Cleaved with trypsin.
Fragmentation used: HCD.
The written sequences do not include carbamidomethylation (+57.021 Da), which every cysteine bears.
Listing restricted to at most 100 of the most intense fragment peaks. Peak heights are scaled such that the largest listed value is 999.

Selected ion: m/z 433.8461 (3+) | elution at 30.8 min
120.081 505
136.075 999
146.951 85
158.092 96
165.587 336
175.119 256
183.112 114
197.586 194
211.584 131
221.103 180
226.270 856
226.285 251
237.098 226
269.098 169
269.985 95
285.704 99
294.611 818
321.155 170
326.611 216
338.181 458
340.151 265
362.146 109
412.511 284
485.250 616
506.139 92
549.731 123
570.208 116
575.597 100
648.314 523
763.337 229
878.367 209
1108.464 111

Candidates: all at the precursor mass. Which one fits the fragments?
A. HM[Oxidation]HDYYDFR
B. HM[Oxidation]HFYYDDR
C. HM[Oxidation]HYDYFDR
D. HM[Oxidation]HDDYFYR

D fits best. Match counts for b and y ions: 5 for A, 3 for B, 3 for C and 9 for D.

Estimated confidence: 99%
Peak labels:
y(1)+ 175.119
y(2)+ 338.181
y(3)+ 485.250
y(4)+ 648.314
y(5)+ 763.337
y(6)+ 878.367
b(3)++ 211.584
b(4)++ 269.098
b(5)++ 326.611
y(1)-NH3+ 158.092
y(2)-NH3+ 321.155
b(2)-CH4SO+ 221.103
precursor-CH4SO+++ 412.511
imm(F) 120.081
imm(Y) 136.075